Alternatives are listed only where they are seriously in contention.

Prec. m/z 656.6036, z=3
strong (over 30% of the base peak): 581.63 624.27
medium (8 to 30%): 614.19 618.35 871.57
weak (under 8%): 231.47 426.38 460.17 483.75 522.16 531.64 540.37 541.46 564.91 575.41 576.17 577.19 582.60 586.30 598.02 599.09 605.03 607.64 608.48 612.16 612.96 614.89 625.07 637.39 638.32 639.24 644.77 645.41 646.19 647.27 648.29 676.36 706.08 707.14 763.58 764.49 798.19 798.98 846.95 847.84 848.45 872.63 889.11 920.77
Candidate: GAFS(+79.97)DSEDIDHHSLMAR [95%]
Formula: C78H119N24O32PS
Calculated mass: 1966.7881 Da
Precursor mass error: +0.5 ppm
Intensity explained: 63%
Backbone bonds with an ion: 7 of 16
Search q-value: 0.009
Organism: Mus musculus
Observed mass: 1966.789 Da
Ions assigned: 426.38 is y7^2; 540.37 is y9^2; 598.02 is y10^2; 706.08 is y12^2; 763.58 is y13^2; 846.95 is y14^2; 614.19 is y15^3; 871.57 is y15-98^2; 581.63 is y15-98^3; 460.17 is b5-98; 624.27 is parent-98^3

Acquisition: The material is from Mus musculus. Hearts ground in liquid nitrogen, lysed in 8 M urea, reduced, alkylated and trypsin-digested, then desalted on tC18. Phosphopeptides enriched by Fe-IMAC; nanoLC C18 90 min gradient on an Orbitrap Velos, top-20 CID data-dependent acquisition. Experimental condition: material: heart; extract: phosphopeptide enrichment (Fe-IMAC); method: LTQ Orbitrap Velos, CID ion trap MS/MS. Peptides were produced with trypsin as the protease. Peptides were fragmented with CID. Low-resolution MS/MS; allow 0.5 m/z on fragment masses.